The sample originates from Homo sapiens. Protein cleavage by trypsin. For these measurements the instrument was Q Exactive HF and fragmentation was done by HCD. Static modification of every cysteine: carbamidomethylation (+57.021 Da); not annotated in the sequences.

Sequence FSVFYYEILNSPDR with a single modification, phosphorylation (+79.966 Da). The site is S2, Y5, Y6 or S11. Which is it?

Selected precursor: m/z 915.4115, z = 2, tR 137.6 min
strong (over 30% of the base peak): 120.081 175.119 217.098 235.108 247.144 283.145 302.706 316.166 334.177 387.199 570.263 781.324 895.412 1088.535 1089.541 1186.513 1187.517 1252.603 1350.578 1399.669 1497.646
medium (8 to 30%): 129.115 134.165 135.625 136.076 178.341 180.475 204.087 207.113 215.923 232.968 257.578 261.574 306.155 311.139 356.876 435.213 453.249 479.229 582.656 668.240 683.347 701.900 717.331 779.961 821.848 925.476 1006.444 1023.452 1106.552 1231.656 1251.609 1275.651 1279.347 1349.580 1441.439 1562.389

The modified residue is S11: FSVFYYEILNS(ph)PDR. Judged by y_5 at 668.240, y_6 at 781.324 and y_8 at 1023.452, the fit is to S11 and not to Y6. Take y_5 at 668.240, y_6 at 781.324 and y_9 at 1186.513: this evidence fits S11 and not Y5. Looking at b_2 at 235.108, b_3 at 334.177 and y_9 at 1186.513, the match is with S11, not with S2.

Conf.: 0.99
Ions assigned:
F immonium	120.08
R immonium	129.12
Y immonium	136.08
y_1	175.12
a_2	207.11
b_2-H2O	217.10
b_2	235.11
internal VF	247.14
internal FY-CO	283.15
internal FY	311.14
b_3-H2O	316.17
b_3	334.18
y_3	387.20
y_5-H3PO4	570.26
y_5	668.24
y_6-H3PO4	683.35
y_6	781.32
y_8-H3PO4	925.48
y_8	1023.45
y_9-H3PO4	1088.54
y_9-H3PO4 isotope	1089.54
y_9	1186.51
y_9 isotope	1187.52
y_10-H3PO4	1251.61
y_10	1349.58